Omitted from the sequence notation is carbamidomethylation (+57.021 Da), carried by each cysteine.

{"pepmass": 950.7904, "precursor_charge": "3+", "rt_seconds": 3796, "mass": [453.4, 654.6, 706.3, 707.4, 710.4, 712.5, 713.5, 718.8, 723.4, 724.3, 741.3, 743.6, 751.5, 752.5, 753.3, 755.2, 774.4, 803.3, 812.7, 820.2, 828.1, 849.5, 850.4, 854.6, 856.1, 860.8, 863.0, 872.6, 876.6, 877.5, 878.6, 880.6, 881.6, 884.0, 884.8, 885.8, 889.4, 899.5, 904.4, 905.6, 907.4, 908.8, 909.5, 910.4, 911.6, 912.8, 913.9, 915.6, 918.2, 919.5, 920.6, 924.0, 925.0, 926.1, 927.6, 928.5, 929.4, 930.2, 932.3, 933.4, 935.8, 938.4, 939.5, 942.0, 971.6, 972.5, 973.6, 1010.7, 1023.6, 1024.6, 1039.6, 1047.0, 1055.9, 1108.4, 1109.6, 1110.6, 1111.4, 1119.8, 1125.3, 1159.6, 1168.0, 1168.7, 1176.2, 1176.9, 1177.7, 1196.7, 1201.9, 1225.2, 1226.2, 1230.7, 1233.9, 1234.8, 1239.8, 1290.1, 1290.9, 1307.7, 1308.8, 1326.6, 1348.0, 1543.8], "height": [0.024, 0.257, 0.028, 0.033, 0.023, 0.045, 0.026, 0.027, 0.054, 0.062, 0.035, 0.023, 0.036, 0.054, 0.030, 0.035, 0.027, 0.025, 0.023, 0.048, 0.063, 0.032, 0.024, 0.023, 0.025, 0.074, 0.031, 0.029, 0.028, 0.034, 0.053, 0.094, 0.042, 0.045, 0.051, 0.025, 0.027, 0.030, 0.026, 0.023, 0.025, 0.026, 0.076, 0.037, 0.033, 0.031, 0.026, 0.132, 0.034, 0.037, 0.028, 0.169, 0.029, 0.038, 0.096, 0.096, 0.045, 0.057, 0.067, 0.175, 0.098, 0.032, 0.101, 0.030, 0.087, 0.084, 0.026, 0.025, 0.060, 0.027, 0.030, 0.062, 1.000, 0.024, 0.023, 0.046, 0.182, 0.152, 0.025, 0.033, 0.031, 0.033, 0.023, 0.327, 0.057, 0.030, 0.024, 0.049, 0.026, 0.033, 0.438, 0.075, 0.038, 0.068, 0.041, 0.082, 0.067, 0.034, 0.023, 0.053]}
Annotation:
y19^2 1055.9
y22^2 1233.9
y21^2 1176.9
y12^2 654.6
y20^2 1119.8
y8 880.6
y12 1307.7
y12+i 1308.8
b14 1543.8
y6 712.5
y8+i 881.6
b7 741.3
b11 1196.7
y6+i 713.5
Proposed peptides:
#1 EAALNNQPMQVM[Oxidation]AEPSNEPAPALFHK: 80%
#2 EAALNNQPM[Oxidation]QVMAEPSNEPAPALFHK: 10%
The peaks do not settle the modification site.
From protein: Histone-lysine N-methyltransferase Smyd1 (Smyd1, P97443)
Position in protein: 463-488
Organism: Mus musculus

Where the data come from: Source organism: Mus musculus. Protease used: trypsin. The peptides were measured on LTQ Orbitrap Elite. Fragment m/z values are accurate only to about 0.5.